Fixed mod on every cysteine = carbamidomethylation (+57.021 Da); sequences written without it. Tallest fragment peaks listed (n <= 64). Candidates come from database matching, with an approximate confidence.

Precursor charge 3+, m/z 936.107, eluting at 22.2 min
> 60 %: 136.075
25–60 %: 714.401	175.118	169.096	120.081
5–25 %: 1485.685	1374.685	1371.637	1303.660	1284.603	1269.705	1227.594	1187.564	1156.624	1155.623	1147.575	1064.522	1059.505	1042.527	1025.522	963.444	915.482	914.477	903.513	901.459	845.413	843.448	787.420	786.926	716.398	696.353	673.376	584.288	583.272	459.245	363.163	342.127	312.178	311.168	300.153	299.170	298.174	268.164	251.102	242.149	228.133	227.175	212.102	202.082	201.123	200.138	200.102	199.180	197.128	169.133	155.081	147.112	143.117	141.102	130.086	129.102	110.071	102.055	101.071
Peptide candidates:
1. APVSTQNFVDYVNSGYYNNTIFHR - very high
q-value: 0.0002
Residues the ladder does not order: A1-P2, S4-F8, V9-D10, Y11-V12, T20-I21
Ions assigned:
101.071  imm(Q)
110.071  imm(H)
120.081  imm(F)
136.075  imm(Y)
141.102  a2
169.096  b2
169.133  int. PV-CO
175.118  y1
197.128  int. PV
202.082  int. NS
268.164  b3
312.178  y2
459.245  y3
673.376  y5
787.420  y6
845.413  b8
901.459  y7
1059.505  b10
1064.522  y8
1227.594  y9
1284.603  y10
1371.637  y11
1485.685  y12
Probably mixed in: ATEGELLLQAEPEDLIK/2 at m/z 934.99, with y1 147.112, y6 714.401, y7 843.448, y8 914.477, y10 1155.623

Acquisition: Proteolysis was carried out with trypsin. Precursors were fragmented using HCD; instrument: Q Exactive HF.